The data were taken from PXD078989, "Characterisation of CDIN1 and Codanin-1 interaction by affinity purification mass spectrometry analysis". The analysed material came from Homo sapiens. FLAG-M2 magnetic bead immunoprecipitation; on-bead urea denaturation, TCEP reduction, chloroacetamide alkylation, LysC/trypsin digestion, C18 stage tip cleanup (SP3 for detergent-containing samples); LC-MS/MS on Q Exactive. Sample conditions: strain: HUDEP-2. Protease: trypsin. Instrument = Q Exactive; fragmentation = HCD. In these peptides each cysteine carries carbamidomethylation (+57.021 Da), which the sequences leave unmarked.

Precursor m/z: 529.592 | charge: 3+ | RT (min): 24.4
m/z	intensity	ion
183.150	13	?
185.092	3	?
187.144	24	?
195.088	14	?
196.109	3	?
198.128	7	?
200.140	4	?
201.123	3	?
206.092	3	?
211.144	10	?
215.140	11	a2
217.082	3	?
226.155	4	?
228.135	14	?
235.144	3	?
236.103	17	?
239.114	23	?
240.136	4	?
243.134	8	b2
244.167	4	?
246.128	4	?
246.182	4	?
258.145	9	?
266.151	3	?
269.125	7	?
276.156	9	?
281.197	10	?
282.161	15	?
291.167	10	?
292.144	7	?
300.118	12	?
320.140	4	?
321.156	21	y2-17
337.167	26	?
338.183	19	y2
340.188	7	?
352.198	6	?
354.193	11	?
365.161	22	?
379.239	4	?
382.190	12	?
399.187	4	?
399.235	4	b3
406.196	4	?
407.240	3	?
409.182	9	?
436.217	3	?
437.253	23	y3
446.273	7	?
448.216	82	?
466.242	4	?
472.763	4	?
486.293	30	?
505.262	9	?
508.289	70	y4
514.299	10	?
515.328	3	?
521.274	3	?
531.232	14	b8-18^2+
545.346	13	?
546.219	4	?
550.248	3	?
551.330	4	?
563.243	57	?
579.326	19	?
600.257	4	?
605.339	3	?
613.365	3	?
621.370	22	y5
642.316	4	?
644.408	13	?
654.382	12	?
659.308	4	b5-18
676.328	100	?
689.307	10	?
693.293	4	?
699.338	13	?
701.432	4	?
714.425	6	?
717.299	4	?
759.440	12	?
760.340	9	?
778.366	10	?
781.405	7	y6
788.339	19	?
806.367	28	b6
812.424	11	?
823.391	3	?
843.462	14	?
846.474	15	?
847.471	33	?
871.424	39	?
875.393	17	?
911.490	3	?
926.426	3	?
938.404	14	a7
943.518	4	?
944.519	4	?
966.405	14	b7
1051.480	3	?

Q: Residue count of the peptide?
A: It has 12 residues.

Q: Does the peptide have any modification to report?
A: No, none.

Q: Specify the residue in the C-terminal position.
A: R = arginine.

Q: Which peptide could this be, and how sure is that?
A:
1. LERYDECLAVYR, 0.99
Looks chimeric with: LPSDVVTAVR [z=2] - b2 211.144, y4 446.273, y6 644.408, y7 759.440, y8 846.474, y9 943.518